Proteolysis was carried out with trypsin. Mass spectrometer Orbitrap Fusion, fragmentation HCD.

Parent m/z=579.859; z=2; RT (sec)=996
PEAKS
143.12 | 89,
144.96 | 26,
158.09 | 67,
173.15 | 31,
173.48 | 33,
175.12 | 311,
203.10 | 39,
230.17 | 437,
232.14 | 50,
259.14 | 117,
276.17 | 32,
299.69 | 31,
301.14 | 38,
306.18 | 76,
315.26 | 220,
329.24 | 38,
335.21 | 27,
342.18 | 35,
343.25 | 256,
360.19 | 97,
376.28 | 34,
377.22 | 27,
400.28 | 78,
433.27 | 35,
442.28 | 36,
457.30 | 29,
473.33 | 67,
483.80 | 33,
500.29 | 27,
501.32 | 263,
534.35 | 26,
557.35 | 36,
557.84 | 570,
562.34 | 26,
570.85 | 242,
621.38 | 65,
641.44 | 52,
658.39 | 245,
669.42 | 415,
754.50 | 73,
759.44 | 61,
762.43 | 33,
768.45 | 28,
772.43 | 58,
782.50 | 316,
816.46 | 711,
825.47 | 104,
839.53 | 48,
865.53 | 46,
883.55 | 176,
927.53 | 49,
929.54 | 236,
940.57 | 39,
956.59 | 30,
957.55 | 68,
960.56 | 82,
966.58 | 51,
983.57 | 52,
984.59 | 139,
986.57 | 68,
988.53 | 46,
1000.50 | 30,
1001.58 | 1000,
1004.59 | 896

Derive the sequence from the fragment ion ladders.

The precursor m/z of 579.859 at charge 2+ translates to a neutral mass of 1157.703 Da.

For the y series, read from the C-terminus and start from water plus a proton (19.018):
y1 175.12: +156.10 = R
y2 276.17: +101.05 = T
y3 377.22: +101.05 = T
y? 658.39: +281.17 = residues left unassigned
y? 759.44: +101.05 = T
y? 816.46: +57.02 = G
What remains between the final y ion and the whole peptide (MH+)? 342.25 = L/I with the terminal +229.16

b-ion series, N-terminus onward, starting at 1.007 (a proton):
b1 343.25: +342.24 = L/I with the terminal +229.16
b2 400.28: +57.03 = G
b3 501.32: +101.04 = T
b5 669.42: +168.10 = a gap that may be A + P (this step gives no order)
b6 782.50: +113.08 = L/I
b7 883.55: +101.05 = T
What remains between the final b ion and the whole peptide (MH+, less water)? 257.15 = a gap that may be R + T (this step gives no order)

So far the sequence reads (+229.16)-LGT<gap 168.10>LTTR, with masses in place of the unread parts. Leu and Ile weigh the same, so both are written L.

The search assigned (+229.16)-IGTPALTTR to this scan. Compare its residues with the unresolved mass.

168.10 = PA (calculated 168.090)
The peptide's calculated mass is 1157.697 Da.

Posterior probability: 0.99
Ions assigned:
- 158.09: y1-NH3
- 175.12: y1
- 203.10: TT internal
- 230.17: cleaved tag
- 259.14: y2-NH3
- 276.17: y2
- 315.26: a1
- 343.25: b1
- 360.19: y3-NH3
- 377.22: y3
- 400.28: b2
- 473.33: a3
- 501.32: b3
- 570.85: precursor-H2O++
- 658.39: y6
- 669.42: b5
- 754.50: a6
- 759.44: y7
- 782.50: b6
- 816.46: y8
- 865.53: b7-H2O
- 883.55: b7
- 966.58: b8-H2O